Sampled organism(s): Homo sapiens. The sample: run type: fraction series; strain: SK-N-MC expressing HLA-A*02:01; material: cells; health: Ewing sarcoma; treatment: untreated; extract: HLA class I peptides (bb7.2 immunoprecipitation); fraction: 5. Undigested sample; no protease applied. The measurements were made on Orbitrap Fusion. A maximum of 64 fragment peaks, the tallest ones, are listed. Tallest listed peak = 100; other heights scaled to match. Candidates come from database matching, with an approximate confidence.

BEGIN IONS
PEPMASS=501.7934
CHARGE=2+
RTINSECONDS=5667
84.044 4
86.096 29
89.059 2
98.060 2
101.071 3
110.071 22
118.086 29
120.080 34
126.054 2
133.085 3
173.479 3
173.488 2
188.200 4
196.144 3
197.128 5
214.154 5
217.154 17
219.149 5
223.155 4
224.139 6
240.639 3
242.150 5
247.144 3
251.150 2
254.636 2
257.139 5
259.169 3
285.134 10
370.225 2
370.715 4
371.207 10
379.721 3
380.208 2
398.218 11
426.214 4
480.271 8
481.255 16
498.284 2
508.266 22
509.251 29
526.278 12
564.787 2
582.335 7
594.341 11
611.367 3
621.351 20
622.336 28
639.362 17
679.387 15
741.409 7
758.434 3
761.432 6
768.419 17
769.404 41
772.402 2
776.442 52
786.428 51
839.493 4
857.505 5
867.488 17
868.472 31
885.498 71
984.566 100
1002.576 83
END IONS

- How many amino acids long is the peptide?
  8 residues long.

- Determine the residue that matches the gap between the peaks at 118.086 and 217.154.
  The peaks are 99.068 apart, matching valine (V) with residue mass 99.068.

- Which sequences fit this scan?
  QLFHIFVV
Certainty: confident, 99%
Runners-up: none close

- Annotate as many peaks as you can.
  Imm-Q-NH3 = 84.044; Imm-L/I = 86.096; a1 = 101.071; Imm-H = 110.071; y1 = 118.086; Imm-F = 120.080; a2 = 214.154; y2 = 217.154; internal FV-CO = 219.149; internal HI-CO = 223.155; b2-H2O = 224.139; b2 = 242.150; internal FV = 247.144; internal HI = 251.150; b4-H2O 2+ = 254.636; internal FH-CO = 257.139; internal FH = 285.134; b3-H2O = 371.207; internal LFH = 398.218; a4 = 498.284; b4-H2O = 508.266; b4-NH3 = 509.251; b4 = 526.278; a5 = 611.367; b5-H2O = 621.351; b5-NH3 = 622.336; b5 = 639.362; a6 = 758.434; y6 = 761.432; b6-H2O = 768.419; b6-NH3 = 769.404; b6 = 786.428; a7 = 857.505; b7-H2O = 867.488; b7-NH3 = 868.472; b7 = 885.498; prec = 1002.576

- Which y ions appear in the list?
  y1, y2 and y6.

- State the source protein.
  Adiponectin receptor protein 2 (ADIPOR2, Q86V24), residues 349 to 356.

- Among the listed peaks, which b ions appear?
  b2, b4, b5, b6 and b7.